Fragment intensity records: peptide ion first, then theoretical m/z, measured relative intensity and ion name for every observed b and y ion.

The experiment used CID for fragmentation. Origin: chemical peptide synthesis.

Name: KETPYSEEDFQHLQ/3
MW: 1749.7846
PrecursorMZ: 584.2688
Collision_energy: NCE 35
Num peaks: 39
199.1133 1 y3^2
258.1448 2 b2
260.1605 4 y2
263.1426 1 y4^2
310.1579 1 b5^2
336.6768 8 y5^2
353.6740 2 b6^2
359.1925 17 b3
394.1903 9 y6^2
397.2194 25 y3
418.1953 5 b7^2
456.2453 2 b4
458.7116 11 y7^2
482.7166 18 b8^2
523.2329 5 y8^2
525.2780 23 y4
540.2300 15 b9^2
566.7489 12 y9^2
613.7642 14 b10^2
619.3086 17 b5
648.2806 1 y10^2
672.3464 17 y5
677.7935 34 b11^2
696.8069 17 y11^2
706.3406 9 b6
746.3230 21 b12^2
747.3308 5 y12^2
787.3734 30 y6
802.8650 100 b13^2
811.8521 3 y13^2
835.3832 13 b7
916.4159 12 y7
964.4258 6 b8
1045.4585 1 y8
1079.4528 4 b9
1132.4906 1 y9
1226.5211 1 b10
1295.5538 1 y10
1354.5797 1 b11

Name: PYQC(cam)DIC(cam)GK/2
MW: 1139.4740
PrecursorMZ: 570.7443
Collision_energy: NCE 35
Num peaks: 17
204.1343 7 y2
239.1281 1 y4^2
261.1234 30 b2
364.1649 23 y3
389.1819 27 b3
440.6862 5 y7^2
477.2490 40 y4
522.2179 20 y8^2
549.2126 7 b4
592.2759 15 y5
664.2396 33 b5
752.3066 71 y6
777.3236 8 b6
880.3652 100 y7
937.3542 9 b7
994.3757 3 b8
1043.4285 29 y8

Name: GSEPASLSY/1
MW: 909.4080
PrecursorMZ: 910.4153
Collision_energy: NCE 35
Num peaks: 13
269.1132 1 y2
274.1034 1 b3
371.1561 1 b4
382.1973 1 y3
442.1932 4 b5
469.2293 2 y4
529.2253 8 b6
540.2664 1 y5
637.3192 100 y6
642.3093 92 b7
729.3414 58 b8
766.3618 7 y7
853.3938 1 y8